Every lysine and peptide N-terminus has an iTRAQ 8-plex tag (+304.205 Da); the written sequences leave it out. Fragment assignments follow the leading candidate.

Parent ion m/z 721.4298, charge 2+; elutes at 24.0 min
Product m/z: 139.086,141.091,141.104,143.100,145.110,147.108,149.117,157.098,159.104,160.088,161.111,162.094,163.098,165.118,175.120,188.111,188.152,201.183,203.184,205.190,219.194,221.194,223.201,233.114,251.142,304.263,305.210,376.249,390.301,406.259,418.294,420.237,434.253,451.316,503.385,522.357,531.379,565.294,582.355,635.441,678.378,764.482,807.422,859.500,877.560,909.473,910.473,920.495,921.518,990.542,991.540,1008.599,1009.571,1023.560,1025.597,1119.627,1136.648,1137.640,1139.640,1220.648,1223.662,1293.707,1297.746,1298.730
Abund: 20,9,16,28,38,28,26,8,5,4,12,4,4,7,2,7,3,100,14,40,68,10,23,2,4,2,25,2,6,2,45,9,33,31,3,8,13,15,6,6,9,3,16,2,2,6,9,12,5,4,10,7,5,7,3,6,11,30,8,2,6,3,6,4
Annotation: y(1) +K 451.316 | y(2) +A 522.357 | y(3) +L 635.441 | y(4) +E 764.482 | y(5) +L 877.560 | y(6) +M 1008.599 | b(1) +E 434.253 | b(2) +M 565.294 | b(3) +L 678.378 | b(4) +E 807.422 | b(5) +L 920.495 | b(6) +A 991.540 | a(1) 406.259 | cleaved tag 305.210
Rank 1: EMLELAK
Chance of being right: 99%
Alternatives: n/a
Modified residues: only the fixed ones; Molecular formula: C50[13C]14H112N14[15N]2O18S; Calculated monoisotopic mass: 1440.8472 Da; Precursor mass error: -1.5 ppm; Explained intensity: 21%; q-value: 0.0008; Precursor neutral mass: 1440.845 Da; Residues whose order the peaks leave open: none

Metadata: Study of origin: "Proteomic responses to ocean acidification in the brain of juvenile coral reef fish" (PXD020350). The biological source of the sample is Acanthochromis polyacanthus. Conditions of this sample: material: whole brain; time: juvenile, 5 weeks old; extract: protein, tryptic peptides, SCX fractionated; mixed channels: control and elevated CO2 (short-term, long-term, inter-generational) for sensitive and tolerant parental phenotypes. Enzyme: trypsin. For these measurements the instrument was Q Exactive HF.